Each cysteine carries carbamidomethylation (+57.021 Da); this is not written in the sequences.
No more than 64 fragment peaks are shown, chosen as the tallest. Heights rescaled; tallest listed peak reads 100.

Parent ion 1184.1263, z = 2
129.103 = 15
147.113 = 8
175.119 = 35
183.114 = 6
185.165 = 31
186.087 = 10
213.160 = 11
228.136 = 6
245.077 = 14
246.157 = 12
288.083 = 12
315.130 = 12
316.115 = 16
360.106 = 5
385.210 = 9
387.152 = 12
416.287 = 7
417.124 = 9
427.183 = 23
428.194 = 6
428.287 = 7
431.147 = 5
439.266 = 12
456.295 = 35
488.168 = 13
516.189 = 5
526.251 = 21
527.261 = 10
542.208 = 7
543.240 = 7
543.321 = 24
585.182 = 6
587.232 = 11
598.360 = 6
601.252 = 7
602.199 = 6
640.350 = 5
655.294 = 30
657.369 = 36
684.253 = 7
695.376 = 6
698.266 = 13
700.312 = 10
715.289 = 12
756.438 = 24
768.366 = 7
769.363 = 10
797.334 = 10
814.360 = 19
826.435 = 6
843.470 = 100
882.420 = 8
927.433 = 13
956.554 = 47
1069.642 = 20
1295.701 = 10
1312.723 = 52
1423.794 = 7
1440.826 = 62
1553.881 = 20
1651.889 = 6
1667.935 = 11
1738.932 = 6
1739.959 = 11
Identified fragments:
| m/z | ion |
|---|---|
| 843.470 | y8 |
| 1440.826 | y13 |
| 1312.723 | y12 |
| 956.554 | y9 |
| 657.369 | y6 |
| 456.295 | y4 |
| 175.119 | y1 |
| 185.165 | a2 |
| 543.321 | y5 |
| 756.438 | y7 |
| 1069.642 | y10 |
| 814.360 | b8 |
| 316.115 | int(DEA) |
| 245.077 | int(DE) |
| 927.433 | b9 |
| 246.157 | y2 |
| 439.266 | y4-NH3 |
| 315.130 | int(EAN) |
| 288.083 | int(GDD) |
| 387.152 | int(VGDD) |
| 1667.935 | y15 |
| 213.160 | b2 |
| 700.312 | b7 |
| 797.334 | b8-NH3 |
| 1295.701 | y12-NH3 |
| 186.087 | int(AN) |
| 417.124 | int(GDDE) |
| 385.210 | b4 |
| 1423.794 | y13-NH3 |
| 228.136 | int(NI) |
| 826.435 | y8-NH3 |
| 360.106 | int(DDE) |
| 640.350 | y6-NH3 |
Ranked matches:
  IVGDDEANIKENLISVNSPIAR 0.99
Modifications: none
Intensity explained: 69%
Bonds covered: 15 of 21
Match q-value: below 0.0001
From protein: Transcription elongation factor GreA (greA, B4F2B0)
Residues: 107-128
Protein's organism: Proteus mirabilis
Order not fixed by the main ion series: I1-V2, G3-D4, D5-A7, E11-N12, P19-I20

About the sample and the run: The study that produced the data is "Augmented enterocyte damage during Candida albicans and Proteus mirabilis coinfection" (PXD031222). The study covers Candida albicans and Proteus mirabilis HI4320. Experimental condition: strain: HI4320; medium: KBM cell culture medium; treatment: none (unconditioned medium); time: 5 h. Protease for the digest: trypsin. The instrument in this experiment was Q Exactive HF.